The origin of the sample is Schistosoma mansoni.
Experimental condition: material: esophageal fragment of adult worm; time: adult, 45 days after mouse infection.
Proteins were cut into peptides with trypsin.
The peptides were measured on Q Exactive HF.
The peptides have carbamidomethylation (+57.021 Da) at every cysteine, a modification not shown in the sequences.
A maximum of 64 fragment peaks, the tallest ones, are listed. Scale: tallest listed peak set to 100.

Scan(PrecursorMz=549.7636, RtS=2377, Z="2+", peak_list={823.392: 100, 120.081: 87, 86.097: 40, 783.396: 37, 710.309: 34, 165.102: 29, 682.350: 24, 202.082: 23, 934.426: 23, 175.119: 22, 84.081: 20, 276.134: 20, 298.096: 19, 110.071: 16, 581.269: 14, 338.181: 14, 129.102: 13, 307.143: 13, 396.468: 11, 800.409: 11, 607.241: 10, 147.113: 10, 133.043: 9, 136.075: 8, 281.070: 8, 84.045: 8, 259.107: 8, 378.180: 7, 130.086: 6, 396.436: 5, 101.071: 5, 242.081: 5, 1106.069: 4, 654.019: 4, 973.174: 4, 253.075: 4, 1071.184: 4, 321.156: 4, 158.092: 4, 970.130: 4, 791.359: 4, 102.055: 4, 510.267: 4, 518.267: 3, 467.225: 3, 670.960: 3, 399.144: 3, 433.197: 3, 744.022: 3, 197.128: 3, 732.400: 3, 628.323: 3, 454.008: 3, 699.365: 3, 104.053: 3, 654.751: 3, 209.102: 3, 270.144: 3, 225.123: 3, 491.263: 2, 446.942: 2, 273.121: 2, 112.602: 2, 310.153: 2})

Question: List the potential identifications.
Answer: FQIENEYR
Est. probability: 99%

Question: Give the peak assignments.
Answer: {"175.119": "y1", "338.181": "y2", "467.225": "y3", "581.269": "y4", "710.309": "y5", "823.392": "y6", "276.134": "b2", "158.092": "y1-NH3", "321.156": "y2-NH3", "934.426": "y7-NH3", "259.107": "b2-NH3", "84.045": "imm(E-H2O)", "86.097": "imm(L/I)", "101.071": "imm(Q)", "102.055": "imm(E)", "120.081": "imm(F)", "136.075": "imm(Y)"}

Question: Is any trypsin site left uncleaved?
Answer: No missed sites.

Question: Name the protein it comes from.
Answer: CUB domain-containing protein (A0A5K4FE65), residues 288 to 295.

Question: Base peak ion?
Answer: Ion: y6. m/z: 823.392. Corresponds to the last 6 residues (IENEYR), charge 1+.